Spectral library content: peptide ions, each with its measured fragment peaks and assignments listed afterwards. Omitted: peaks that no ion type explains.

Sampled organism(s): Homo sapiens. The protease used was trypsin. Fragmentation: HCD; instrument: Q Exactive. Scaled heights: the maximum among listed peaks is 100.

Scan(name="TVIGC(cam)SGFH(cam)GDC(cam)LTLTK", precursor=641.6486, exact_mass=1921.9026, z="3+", peaks=[(110.07,10,"immonium H"),(120.08,34,"immonium F"),(129.10,47,"y1-H2O"),(130.09,12,"y1-NH3"),(133.04,6,"immonium C(cam)"),(147.11,24,"y1"),(173.13,100,"a2"),(201.12,45,"b2"),(230.15,4,"y2-H2O"),(248.16,20,"y2"),(361.24,5,"y3"),(462.29,3,"y4"),(551.28,4,"y9^2"),(653.32,4,"y11^2"),(696.83,5,"y12^2"),(735.42,3,"y6"),(776.85,5,"y13^2"),(805.36,27,"y14^2"),(850.44,7,"y7"),(861.91,19,"y15^2"),(862.41,24,"y15^2 13C"),(907.46,7,"y8"),(1101.53,6,"y9")])
Probability: 0.90

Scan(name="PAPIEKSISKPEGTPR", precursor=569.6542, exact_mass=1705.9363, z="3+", peaks=[(112.09,9,"immonium R-NH3"),(141.10,55,"a2"),(158.09,7,"y1-NH3"),(169.10,49,"b2"),(175.12,45,"y1"),(255.15,15,"y2-NH3"),(272.17,20,"y2"),(328.67,42,"y6^2"),(340.19,14,"internal PIE"),(412.23,13,"y4-H2O"),(430.24,12,"y4"),(468.29,9,"internal PIEK"),(513.62,100,"y14^3"),(536.30,12,"y10^2"),(537.31,15,"y15^3"),(559.29,10,"y5"),(600.35,16,"y11^2"),(656.34,67,"y6"),(664.86,32,"y12^2"),(721.41,13,"y13^2"),(761.42,8,"y14-NH3^2"),(769.93,67,"y14^2"),(784.43,8,"y7"),(805.45,10,"y15^2"),(871.47,17,"y8"),(984.54,7,"y9"),(1071.58,13,"y10")])
Probability: 0.99